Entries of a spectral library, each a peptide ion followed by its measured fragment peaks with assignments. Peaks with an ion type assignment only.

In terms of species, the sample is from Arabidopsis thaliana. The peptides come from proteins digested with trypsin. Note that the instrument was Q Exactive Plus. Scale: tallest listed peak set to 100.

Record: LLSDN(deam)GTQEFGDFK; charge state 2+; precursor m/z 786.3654
(199.180,100) [a2]
(1345.552,57) [y12]
(227.175,42) [b2]
(1143.495,32) [y10]
(1028.466,24) [y9]
(294.181,23) [y2]
(613.297,21) [y5]
(1258.513,17) [y11]
(742.336,14) [y6]
(466.229,13) [y4]
(147.112,10) [y1]
(129.102,9) [y1-H2O]
(1327.534,9) [y12-H2O]
(201.123,8) [int LS]
(120.081,7) [imm(F)]
(314.207,6) [b3]
(203.066,6) [int SD]
(870.402,5) [y7]
(853.374,5) [y7-NH3]
(173.128,4) [int LS-CO]
Est. probability: 99%

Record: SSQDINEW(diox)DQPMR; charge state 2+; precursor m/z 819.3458
(418.156,100) [b4]
(531.270,98) [y4]
(403.211,96) [y3]
(1107.454,93) [y8]
(244.092,79) [int QD]
(846.348,78) [y6-H2O]
(646.295,75) [y5]
(175.119,40) [y1]
(1089.441,40) [y8-H2O]
(331.124,35) [int SQD]
(1335.577,31) [y10]
(864.365,30) [y6]
(1220.540,25) [y9]
(386.185,20) [y3-NH3]
(993.423,20) [y7]
(1202.525,16) [y9-H2O]
(400.145,16) [b4-H2O]
(175.070,14) [b2]
(147.076,14) [a2]
(357.176,14) [int QDI]
(157.060,14) [b2-H2O]
(313.113,12) [int SQD-H2O]
(285.118,11) [b3-H2O]
Est. probability: 90%